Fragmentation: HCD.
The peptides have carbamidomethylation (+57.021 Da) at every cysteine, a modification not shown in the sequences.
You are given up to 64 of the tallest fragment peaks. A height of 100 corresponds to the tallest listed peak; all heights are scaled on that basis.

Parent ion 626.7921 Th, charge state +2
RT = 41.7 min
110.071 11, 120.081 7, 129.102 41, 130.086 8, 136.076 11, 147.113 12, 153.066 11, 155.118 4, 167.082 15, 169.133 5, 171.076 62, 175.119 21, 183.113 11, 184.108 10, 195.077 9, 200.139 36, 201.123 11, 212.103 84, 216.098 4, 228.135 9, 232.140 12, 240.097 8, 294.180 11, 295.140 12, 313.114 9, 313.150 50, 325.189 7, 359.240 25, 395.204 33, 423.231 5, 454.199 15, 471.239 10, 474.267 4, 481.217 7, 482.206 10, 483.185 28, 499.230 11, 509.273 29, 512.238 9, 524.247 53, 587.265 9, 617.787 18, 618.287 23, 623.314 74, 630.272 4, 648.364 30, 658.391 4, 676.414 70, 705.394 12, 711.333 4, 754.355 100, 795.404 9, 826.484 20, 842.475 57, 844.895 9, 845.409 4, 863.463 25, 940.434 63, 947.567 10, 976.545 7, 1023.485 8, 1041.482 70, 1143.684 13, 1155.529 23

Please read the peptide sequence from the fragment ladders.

The 2+ precursor at m/z 626.7921 corresponds to a neutral mass of 1251.570 Da.

The y series is read from the C-terminus and starts from water plus a proton (19.018):
y1 175.119: +156.101 = R
y2 232.140: +57.021 = G
y3 395.204: +163.064 = Y
y4 524.247: +129.043 = E
y5 623.314: +99.067 = V
y6 754.355: +131.041 = M
y7 940.434: +186.079 = W
y8 1041.482: +101.048 = T
y9 1155.529: +114.047 = N
MH+ exceeds the last y ion by 97.05, corresponding to P

In the b series, reading runs from the N-terminus and begins at a proton (1.007):
b2 212.103: +211.096 = possibly N + P
b3 313.150: +101.047 = T
b4 499.230: +186.080 = W
b5 630.272: +131.042 = M

Calculated mass 1251.571 Da; matched peptide PNTWMVEYGR.

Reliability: very strong
Matched peaks: 175.119 y1 +R, 232.140 y2 +G, 395.204 y3 +Y, 524.247 y4 +E, 623.314 y5 +V, 754.355 y6 +M, 940.434 y7 +W, 1041.482 y8 +T, 1155.529 y9 +N, 212.103 b2 +PN, 313.150 b3 +T, 499.230 b4 +W, 630.272 b5 +M, 512.238 y8-H2O²⁺, 195.077 b2-NH3, 295.140 b3-H2O, 481.217 b4-H2O, 482.206 b4-NH3, 711.333 b6-H2O, 184.108 a2, 617.787 parent-H2O²⁺, 216.098 internal NT, 136.076 imm. Y, 618.287 parent-H2O²⁺ M+1